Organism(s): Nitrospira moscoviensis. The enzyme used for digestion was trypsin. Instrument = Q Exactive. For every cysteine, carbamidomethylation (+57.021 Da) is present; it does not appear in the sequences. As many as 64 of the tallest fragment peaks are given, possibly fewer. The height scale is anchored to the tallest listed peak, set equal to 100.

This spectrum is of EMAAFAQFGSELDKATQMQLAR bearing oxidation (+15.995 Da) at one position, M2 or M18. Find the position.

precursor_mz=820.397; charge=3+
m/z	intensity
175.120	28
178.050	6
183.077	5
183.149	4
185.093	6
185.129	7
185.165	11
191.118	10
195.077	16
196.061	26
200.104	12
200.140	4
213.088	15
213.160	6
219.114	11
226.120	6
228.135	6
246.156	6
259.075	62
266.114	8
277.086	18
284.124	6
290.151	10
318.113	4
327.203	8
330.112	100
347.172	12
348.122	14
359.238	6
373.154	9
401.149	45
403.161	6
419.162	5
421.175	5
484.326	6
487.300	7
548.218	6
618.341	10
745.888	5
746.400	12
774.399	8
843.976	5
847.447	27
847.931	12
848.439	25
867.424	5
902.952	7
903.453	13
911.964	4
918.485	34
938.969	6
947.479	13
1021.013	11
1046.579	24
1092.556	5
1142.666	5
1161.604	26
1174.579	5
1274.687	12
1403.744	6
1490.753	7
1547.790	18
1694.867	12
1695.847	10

The modification is placed on M2, which gives EM[Oxidation]AAFAQFGSELDKATQMQLAR. The assignment to M2 agrees with y7 at 847.447, y8 at 918.485 and y10 at 1161.604, while the assignment to M18 does not.

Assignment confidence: 99%
Annotation:
- 330.112: b3-18
- 259.075: b2-18
- 401.149: b4-18
- 918.485: y8
- 175.120: y1
- 847.447: y7
- 1161.604: y10
- 1046.579: y9
- 1547.790: y14
- 277.086: b2
- 213.088: b2-64
- 348.122: b3
- 903.453: y16-17^2
- 947.479: y17^2
- 1274.687: y11
- 1694.867: y15
- 200.104: int AQ
- 746.400: y6
- 847.931: y15^2
- 347.172: int FAQ
- 219.114: int AF
- 1021.013: y18^2
- 618.341: y5
- 290.151: int AAF
- 191.118: int AF-28
- 774.399: y14^2
- 1490.753: y13
- 487.300: y4
- 902.952: y16-18^2
- 185.129: int LA
- 284.124: b3-64
- 548.218: b5-18
- 1403.744: y12
- 938.969: y17-17^2
- 359.238: y3
- 246.156: y2
- 419.162: b4
- 745.888: y13^2
- 421.175: int FGSE
- 200.140: int KA
- 911.964: y16^2